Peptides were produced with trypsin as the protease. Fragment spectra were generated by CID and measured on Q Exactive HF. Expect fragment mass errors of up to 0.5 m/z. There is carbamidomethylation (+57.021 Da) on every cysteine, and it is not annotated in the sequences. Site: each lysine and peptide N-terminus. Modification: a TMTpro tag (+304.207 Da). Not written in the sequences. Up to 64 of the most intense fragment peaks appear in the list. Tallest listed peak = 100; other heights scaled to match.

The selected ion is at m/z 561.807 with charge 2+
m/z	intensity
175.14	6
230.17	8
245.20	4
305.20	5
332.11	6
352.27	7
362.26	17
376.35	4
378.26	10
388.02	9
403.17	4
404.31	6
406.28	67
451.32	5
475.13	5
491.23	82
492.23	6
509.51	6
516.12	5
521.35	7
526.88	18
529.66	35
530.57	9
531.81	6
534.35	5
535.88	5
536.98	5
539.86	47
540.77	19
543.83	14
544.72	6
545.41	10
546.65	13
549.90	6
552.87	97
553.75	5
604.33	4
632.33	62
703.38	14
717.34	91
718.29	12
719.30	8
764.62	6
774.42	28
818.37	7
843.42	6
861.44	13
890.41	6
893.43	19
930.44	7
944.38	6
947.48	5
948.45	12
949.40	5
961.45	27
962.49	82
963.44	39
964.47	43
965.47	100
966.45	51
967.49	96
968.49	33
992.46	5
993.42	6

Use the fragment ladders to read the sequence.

Taking the precursor at m/z 561.807 with its charge of 2+, we get a neutral mass of 1121.599 Da.

y series | from C-terminus | start H2O + H+ (19.018):
y1 175.14: +156.12 = R
y 491.23: +316.09 = a gap that fits C(+57.02) + R (order open)
y 717.34: +226.11 = a gap that fits E + P, or L/I + L/I (order open)
Taking the last y ion from MH+ leaves 405.27 = T with the terminal +304.21

Beginning at a proton (1.007), read the b ions from the N-terminus:
b1 406.28: +405.27 = T with the terminal +304.21
b3 632.33: +226.05 = a gap that fits E + P, or L/I + L/I (order open)
b4 703.38: +71.05 = A
b5 774.42: +71.04 = A
b6 861.44: +87.02 = S
b7 948.45: +87.01 = S
The last b ion falls 156.15 short of MH+ minus water, which corresponds to R

Together the steps give T<gap 226.05>AASSR, with each open stretch written as its mass.

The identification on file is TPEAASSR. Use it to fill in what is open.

226.05: PE, 226.095 by calculation
Whole peptide: calculated 1121.600 Da, measured 1121.599.

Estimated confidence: 99%
Fragment assignments: 552.87 -> precursor-H2O++ | 717.34 -> y7 | 491.23 -> y5 | 406.28 -> b1 | 632.33 -> b3 | 774.42 -> b5 | 703.38 -> b4 | 861.44 -> b6 | 718.29 -> y7 13C | 948.45 -> b7 | 378.26 -> a1 | 930.44 -> b7-H2O | 843.42 -> b6-H2O | 175.14 -> y1 | 332.11 -> y3-NH3 | 492.23 -> y5 13C | 949.40 -> b7 13C | 604.33 -> a3 | 403.17 -> y4-NH3 | 245.20 -> y2-NH3